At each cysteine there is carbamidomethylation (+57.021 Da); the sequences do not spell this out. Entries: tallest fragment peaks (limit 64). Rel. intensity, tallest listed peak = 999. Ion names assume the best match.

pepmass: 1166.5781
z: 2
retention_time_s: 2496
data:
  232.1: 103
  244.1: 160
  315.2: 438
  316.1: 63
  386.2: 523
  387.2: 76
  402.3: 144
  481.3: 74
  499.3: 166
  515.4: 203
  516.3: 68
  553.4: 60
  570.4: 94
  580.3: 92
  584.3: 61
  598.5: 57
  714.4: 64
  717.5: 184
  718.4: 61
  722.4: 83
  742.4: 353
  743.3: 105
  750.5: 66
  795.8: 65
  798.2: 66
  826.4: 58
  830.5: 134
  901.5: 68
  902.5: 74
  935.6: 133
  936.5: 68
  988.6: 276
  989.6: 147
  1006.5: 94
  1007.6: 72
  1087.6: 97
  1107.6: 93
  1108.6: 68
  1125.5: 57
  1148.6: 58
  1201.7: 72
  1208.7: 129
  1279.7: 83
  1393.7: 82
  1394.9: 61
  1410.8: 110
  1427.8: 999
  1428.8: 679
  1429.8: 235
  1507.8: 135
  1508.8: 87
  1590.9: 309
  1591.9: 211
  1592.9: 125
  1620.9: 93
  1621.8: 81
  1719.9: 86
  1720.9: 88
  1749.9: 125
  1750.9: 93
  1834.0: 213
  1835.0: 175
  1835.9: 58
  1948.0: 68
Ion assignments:
  232.1 y2
  244.1 b2
  315.2 b3
  386.2 b4
  387.2 b4 iso1
  402.3 y4
  481.3 b5-H2O
  499.3 b5
  515.4 y5
  516.3 y5 iso1
  717.5 y7
  718.4 y7 iso1
  742.4 b7
  743.3 b7 iso1
  830.5 y8
  901.5 y9
  988.6 y10
  989.6 y10 iso1
  1087.6 y11
  1201.7 y12
  1410.8 y14-NH3
  1427.8 y14
  1428.8 y14 iso1
  1590.9 y15
  1591.9 y15 iso1
  1719.9 y16
  1720.9 y16 iso1
  1834.0 y17
  1835.0 y17 iso1
Best hit: [Carbamyl]-EAAALNEYPENVSALSDLGIGR 0.90
Elemental formula: C99H158N28O37
Calculated mass: 2331.1343 Da
Precursor error: +3.2 ppm
Explained intensity: 68%
Backbone bonds with an ion: 16 of 21
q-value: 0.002

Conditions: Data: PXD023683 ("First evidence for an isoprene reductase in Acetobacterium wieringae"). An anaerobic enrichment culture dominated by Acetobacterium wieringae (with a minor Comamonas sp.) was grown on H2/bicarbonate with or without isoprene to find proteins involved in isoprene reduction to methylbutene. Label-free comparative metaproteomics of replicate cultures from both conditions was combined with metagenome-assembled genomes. Conditions of this sample: organism: enrichment culture (Acetobacterium wieringae and Comamonas sp.); material: cells; medium: H2/bicarbonate minimal medium; treatment: isoprene; time: 10 days. The digesting enzyme was trypsin. Measured on Orbitrap Fusion Lumos (HCD). Expect fragment mass errors of up to 0.5 m/z.